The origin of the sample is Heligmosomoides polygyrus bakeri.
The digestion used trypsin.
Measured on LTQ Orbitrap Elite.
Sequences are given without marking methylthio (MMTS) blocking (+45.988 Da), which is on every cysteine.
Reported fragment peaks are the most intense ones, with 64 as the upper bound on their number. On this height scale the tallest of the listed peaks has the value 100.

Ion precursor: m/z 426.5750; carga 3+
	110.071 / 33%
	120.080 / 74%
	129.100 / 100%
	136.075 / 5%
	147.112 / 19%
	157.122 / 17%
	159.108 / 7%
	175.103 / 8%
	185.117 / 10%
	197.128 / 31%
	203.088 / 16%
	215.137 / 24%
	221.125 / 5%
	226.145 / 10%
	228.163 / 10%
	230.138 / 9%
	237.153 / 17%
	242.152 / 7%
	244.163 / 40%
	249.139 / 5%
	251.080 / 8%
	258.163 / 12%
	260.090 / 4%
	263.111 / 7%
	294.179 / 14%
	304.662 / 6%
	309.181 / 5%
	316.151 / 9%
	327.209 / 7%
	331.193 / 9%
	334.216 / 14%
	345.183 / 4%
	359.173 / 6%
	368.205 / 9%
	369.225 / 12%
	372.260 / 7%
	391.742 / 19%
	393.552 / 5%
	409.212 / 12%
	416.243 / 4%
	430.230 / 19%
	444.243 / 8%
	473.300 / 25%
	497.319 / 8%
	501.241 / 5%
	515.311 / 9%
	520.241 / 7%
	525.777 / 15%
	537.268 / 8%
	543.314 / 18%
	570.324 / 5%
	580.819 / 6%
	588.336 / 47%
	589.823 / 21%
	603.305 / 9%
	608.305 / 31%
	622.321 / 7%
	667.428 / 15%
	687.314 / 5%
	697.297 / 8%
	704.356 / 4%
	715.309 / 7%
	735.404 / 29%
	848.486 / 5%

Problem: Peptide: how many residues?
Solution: 11 residues long.

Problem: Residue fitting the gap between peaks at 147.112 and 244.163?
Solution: Gap: 97.051 | Match: proline (P) | Residue mass: 97.053

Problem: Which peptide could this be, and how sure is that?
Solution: VKSDIFDTKPK
Confidence: very high

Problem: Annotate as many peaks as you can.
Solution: y1+ = 147.112; y2+ = 244.163; y3+ = 372.260; y4++ = 237.153; y5+ = 588.336; y6+ = 735.404; y6++ = 368.205; y7+ = 848.486; y9++ = 525.777; y10++ = 589.823; y10+++ = 393.552; b4+ = 430.230; b5+ = 543.314; y1-H2O+ = 129.100; y5-H2O+ = 570.324; y10-H2O++ = 580.819; internal SDI = 316.151; internal KSDI = 444.243; Imm-F = 120.080